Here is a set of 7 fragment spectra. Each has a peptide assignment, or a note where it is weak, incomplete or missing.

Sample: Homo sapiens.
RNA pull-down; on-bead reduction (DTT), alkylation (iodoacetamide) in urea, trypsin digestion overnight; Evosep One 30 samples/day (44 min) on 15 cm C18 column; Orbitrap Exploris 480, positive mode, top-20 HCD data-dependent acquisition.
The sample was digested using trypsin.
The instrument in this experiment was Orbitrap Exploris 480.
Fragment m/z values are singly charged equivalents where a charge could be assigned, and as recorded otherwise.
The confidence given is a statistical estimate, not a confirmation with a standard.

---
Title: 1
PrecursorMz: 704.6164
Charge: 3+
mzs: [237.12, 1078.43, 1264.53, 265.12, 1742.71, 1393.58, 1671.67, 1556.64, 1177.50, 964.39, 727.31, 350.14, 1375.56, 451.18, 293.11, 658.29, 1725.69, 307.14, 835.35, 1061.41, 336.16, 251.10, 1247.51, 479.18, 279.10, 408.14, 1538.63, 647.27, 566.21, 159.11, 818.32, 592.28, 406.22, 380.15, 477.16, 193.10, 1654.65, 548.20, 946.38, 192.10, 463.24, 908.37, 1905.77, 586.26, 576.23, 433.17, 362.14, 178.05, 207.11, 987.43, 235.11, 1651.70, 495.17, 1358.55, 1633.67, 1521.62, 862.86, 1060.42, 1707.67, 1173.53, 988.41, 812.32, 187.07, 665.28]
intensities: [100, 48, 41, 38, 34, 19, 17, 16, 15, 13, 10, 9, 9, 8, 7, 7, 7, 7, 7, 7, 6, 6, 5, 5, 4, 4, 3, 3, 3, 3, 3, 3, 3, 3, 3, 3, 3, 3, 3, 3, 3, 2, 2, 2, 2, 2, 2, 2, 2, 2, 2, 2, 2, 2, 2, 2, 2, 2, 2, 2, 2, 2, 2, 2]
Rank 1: unidentified

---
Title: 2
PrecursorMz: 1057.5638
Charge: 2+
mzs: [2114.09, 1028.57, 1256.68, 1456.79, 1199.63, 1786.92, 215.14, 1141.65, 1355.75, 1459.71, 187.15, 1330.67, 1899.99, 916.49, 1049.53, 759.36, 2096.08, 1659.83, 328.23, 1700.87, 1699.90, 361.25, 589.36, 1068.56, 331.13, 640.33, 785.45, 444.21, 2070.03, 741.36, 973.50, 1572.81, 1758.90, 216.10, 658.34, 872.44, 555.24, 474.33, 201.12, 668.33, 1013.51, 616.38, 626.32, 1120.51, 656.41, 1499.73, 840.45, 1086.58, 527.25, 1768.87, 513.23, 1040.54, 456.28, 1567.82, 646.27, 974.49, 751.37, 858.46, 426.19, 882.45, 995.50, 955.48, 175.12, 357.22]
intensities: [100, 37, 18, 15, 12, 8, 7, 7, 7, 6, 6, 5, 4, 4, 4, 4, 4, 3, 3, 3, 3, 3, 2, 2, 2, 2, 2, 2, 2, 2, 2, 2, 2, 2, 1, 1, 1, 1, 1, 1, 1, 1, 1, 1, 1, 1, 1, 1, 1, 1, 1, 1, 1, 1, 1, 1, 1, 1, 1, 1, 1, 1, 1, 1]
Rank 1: TILSN(deam)QTVDIPENVDITLK (fairly confident, 85%); TILSNQ(deam)TVDIPENVDITLK (doubtful, 15%)
Modifications: deamidation on N5 | Chemical formula: C92H156N22O34 | Protein match: Large ribosomal subunit protein uL6 (RPL9, P32969) | Protein's organism: Homo sapiens | Residues whose order the peaks leave open: T1-I2, N5-Q6, P11-V14, T17-K19
Fragment matches under the best match: y9 at 1028.57 | y11 at 1256.68 | y13 at 1456.79 | y16 at 1786.92 | b2 at 215.14 | y10 at 1141.65 | y12 at 1355.75 | a2 at 187.15 | y17 at 1899.99 | b3 at 328.23 | y15 at 1699.90 | y3 at 361.25 | y5 at 589.36 | b10-H2O at 1068.56 | int SN(deam)Q at 331.13 | b6-H2O at 640.33 | y7-NH3 at 785.45 | int LSN(deam)Q at 444.21 | b6 at 658.34 | y4 at 474.33 | int LS at 201.12 | int PENVDI at 668.33 | b8-H2O at 840.45 | b10 at 1086.58 | b8 at 858.46 | b9-H2O at 955.48

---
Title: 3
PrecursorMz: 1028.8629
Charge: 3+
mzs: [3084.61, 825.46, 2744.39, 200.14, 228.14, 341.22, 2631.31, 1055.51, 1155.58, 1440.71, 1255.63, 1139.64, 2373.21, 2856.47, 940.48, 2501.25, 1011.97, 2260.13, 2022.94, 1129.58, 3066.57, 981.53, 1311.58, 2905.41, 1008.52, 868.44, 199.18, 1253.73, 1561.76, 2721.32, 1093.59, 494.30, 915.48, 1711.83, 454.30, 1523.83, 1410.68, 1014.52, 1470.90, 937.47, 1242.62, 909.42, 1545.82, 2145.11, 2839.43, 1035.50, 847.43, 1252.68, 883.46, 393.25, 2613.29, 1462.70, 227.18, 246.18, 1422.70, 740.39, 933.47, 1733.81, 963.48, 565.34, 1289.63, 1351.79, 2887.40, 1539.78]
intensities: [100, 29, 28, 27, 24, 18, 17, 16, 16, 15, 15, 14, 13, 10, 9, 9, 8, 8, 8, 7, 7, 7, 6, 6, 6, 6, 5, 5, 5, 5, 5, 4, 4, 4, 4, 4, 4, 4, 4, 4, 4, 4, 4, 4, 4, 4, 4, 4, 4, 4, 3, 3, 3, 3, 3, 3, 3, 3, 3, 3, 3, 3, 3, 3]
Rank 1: NIILEEGKEILVGDVGQTVDDPYATFVK, carrying a sodium ion in place of a proton (+21.982 Da) at an undetermined site (fairly confident, 90%)
Protein match: Cofilin-1 (CFL1, P23528) | Protein's organism: Homo sapiens
Fragment matches: p at 3084.61 | y7 at 825.46 | y25 at 2744.39 | a2 at 200.14 | b2 at 228.14 | b3 at 341.22 | y24 at 2631.31 | y9 at 1055.51 | y13 at 1440.71 | y11 at 1255.63 | b10 at 1139.64 | y22 at 2373.21 | y8 at 940.48 | b21 at 2260.13 | int II-CO at 199.18 | y4 at 494.30 | b4 at 454.30 | y23-H2O²⁺ at 1242.62 | b14 at 1545.82 | b20 at 2145.11 | b26 at 2839.43 | y3 at 393.25 | y24-H2O at 2613.29 | int II at 227.18 | y2 at 246.18 | y13-H2O at 1422.70 | y16 at 1733.81 | y5 at 565.34 | b12 at 1351.79 | y14 at 1539.78

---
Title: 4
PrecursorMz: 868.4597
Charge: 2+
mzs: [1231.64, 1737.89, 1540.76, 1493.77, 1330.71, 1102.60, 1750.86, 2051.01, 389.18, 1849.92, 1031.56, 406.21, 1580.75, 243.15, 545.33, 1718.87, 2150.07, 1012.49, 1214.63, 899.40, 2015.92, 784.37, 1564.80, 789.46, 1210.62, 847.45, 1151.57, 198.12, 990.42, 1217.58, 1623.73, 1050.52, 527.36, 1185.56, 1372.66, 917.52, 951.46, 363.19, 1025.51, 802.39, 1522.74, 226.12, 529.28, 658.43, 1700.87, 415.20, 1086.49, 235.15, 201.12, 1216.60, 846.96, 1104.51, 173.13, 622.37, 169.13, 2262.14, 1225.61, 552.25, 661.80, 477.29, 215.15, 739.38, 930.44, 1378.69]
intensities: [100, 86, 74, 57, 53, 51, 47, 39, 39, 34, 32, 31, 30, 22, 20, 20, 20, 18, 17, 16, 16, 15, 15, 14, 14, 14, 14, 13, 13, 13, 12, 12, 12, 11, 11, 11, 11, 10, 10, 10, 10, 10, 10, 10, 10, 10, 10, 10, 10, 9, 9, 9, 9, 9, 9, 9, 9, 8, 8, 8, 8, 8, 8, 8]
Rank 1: K(carb)AYVEANQMLGDLIK (fairly confident, 85%)
Modifications: carbamylation on K1 | Chemical formula: C76H126N20O24S | Protein match: Pyruvate carboxylase, mitochondrial (PC, P11498) | Protein's organism: Homo sapiens | Residues whose order the peaks leave open: M9-L10, G11-K15
Fragment matches: y11 at 1231.64 | y13 at 1493.77 | y12 at 1330.71 | y10 at 1102.60 | b3-NH3 at 389.18 | y9 at 1031.56 | b3 at 406.21 | b2 at 243.15 | y5 at 545.33 | y11-NH3 at 1214.63 | y14 at 1564.80 | y7 at 789.46 | y8 at 917.52 | b2-NH3 at 226.12 | a2 at 215.15 | b8-NH3 at 930.44

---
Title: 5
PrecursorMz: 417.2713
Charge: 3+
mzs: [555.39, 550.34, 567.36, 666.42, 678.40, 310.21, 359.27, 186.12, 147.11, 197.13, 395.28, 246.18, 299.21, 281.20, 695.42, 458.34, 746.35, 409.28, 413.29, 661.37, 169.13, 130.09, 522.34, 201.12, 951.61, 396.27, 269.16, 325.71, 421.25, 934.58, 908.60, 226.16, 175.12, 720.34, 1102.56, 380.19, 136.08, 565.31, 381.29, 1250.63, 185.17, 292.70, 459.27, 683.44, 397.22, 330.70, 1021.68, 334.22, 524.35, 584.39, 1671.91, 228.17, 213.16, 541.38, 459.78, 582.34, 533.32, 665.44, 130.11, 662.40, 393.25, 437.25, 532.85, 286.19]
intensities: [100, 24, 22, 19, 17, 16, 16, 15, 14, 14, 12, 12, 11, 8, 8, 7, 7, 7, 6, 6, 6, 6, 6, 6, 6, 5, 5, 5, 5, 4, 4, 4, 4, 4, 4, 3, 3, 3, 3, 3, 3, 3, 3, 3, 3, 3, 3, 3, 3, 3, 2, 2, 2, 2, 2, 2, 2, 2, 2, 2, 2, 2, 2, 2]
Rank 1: GKLPK(carb)QPVIVK (fairly confident, 90%)
Modifications: carbamylation on K5 | Chemical formula: C58H104N16O14 | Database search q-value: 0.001 | Protein match: Large ribosomal subunit protein uL15 (RPL27A, P46776) | Protein's organism: Homo sapiens | Residues whose order the peaks leave open: G1-K2, P4-K5
Fragment matches: y5 at 555.39 | b5-NH3 at 550.34 | b5 at 567.36 | y6-NH3 at 666.42 | b6-NH3 at 678.40 | int PVI at 310.21 | y3 at 359.27 | b2 at 186.12 | y1 at 147.11 | int PV at 197.13 | y2 at 246.18 | b3 at 299.21 | b3-H2O at 281.20 | b6 at 695.42 | y4 at 458.34 | int PVIV at 409.28 | int PV-CO at 169.13 | y1-NH3 at 130.09 | y8 at 951.61 | int PK(carb) at 269.16 | y8-NH3 at 934.58 | int VI-CO at 185.17 | y6 at 683.44 | int PK(carb)Q at 397.22 | y2-H2O at 228.17 | int VI at 213.16 | y9²⁺ at 532.85

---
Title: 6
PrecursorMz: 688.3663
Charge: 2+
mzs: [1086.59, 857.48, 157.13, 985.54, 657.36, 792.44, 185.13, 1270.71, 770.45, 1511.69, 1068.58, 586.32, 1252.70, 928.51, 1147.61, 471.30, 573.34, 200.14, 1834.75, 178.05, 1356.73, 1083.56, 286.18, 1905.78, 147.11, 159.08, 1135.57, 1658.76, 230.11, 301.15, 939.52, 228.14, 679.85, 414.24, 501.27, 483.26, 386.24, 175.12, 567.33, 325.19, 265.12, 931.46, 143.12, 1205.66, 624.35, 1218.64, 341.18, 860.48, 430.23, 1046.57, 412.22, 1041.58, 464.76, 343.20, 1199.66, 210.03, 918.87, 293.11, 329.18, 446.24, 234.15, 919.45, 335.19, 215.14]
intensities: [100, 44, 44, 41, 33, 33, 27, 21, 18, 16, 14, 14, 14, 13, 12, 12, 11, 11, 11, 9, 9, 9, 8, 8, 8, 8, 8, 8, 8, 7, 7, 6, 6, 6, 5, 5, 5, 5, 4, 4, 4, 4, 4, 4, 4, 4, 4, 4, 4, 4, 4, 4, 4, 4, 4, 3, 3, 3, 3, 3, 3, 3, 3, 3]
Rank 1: GVAVDYLPERQK with an M+1 precursor (doubtful, 35%)
Fragment matches: y5 at 657.36 | y6 at 770.45 | y9 at 1147.61 | a3 at 200.14 | b10-NH3 at 1083.56 | y1 at 147.11 | b3 at 228.14 | y3-NH3 at 414.24 | y10 at 1218.64

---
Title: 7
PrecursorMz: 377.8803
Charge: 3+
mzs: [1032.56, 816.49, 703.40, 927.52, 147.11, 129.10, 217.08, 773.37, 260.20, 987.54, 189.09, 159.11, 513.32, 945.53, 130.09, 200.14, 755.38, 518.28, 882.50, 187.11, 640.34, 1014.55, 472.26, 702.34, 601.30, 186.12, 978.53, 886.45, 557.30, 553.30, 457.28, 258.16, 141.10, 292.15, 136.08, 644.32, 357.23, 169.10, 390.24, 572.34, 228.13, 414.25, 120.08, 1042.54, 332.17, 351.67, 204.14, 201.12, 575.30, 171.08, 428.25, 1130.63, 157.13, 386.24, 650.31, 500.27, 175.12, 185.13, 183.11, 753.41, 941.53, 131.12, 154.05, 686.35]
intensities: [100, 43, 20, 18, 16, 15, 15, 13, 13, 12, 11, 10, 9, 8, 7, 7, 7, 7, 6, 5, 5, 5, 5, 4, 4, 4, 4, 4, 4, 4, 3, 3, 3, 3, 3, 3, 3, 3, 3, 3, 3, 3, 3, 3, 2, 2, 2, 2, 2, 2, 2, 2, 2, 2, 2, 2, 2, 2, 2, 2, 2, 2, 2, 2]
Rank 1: VSELK(cam)EELK (tentative, 40%); VSELKEE(cam)LK (doubtful, 30%)
Fragment matches under the best match: y8 at 1032.56 | y6 at 816.49 | y5 at 703.40 | y7-H2O at 927.52 | y1 at 147.11 | y1-H2O at 129.10 | int SE at 217.08 | y2 at 260.20 | int SE-CO at 189.09 | a2 at 159.11 | y7 at 945.53 | y1-NH3 at 130.09 | y4 at 518.28 | b2 at 187.11 | y8-H2O at 1014.55 | int ELK(cam)E at 557.30 | b2-H2O at 169.10 | int ELK(cam) at 428.25 | y4-H2O at 500.27